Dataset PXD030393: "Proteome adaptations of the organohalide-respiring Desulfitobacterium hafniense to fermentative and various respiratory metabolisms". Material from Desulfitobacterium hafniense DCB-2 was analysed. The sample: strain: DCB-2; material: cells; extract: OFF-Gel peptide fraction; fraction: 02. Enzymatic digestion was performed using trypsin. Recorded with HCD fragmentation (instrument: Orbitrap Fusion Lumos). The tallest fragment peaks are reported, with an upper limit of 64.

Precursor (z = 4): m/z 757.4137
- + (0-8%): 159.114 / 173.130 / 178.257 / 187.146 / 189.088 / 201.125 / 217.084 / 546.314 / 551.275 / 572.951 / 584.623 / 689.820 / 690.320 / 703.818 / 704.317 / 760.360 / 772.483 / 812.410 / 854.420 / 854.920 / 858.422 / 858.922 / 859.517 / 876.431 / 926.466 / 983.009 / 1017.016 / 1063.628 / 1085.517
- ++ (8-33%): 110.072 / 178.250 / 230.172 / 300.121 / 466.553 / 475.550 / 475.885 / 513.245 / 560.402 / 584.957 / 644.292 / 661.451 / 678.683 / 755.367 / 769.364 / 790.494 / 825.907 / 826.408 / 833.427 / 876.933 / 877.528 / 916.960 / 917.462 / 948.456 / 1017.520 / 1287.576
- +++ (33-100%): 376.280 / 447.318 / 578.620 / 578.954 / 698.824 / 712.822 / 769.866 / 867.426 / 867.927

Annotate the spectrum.
376.280 is y1, 447.318 is y2, 560.402 is y3, 661.451 is y4, 790.494 is y5, 877.528 is y6, 1063.628 is y8, 546.314 is b3, 833.427 is b6, 948.456 is b7, 1085.517 is b8, 1287.576 is b10, 644.292 is b10 2+, 712.822 is b11 2+, 475.550 is b11 3+, 769.364 is b12 2+, 513.245 is b12 3+, 825.907 is b13 2+, 876.431 is b14 2+, 584.623 is b14 3+, 772.483 is y5-H2O, 859.517 is y6-H2O, 703.818 is b11-H2O 2+, 760.360 is b12-H2O 2+, 867.426 is b14-H2O 2+, 916.960 is b15-H2O 2+, 1017.016 is b17-H2O 2+, 1017.520 is b17-NH3 2+, 173.130 is internal TV-CO, 189.088 is internal TD-CO, 201.125 is internal TV, 217.084 is internal TD, 110.072 is imm. H, 230.172 is intact tag, 475.885 is b11 3+ M+1, 584.957 is b14 3+ M+1, 704.317 is b11-H2O 2+ M+1, 769.866 is b12 2+ M+1, 826.408 is b13 2+ M+1, 867.927 is b14-H2O 2+ M+1, 876.933 is b14 2+ M+1, 917.462 is b15-H2O 2+ M+1

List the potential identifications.
(+229.16)-STQATDDHSDHLLTVLSVSETLAK(+229.16) (near certain)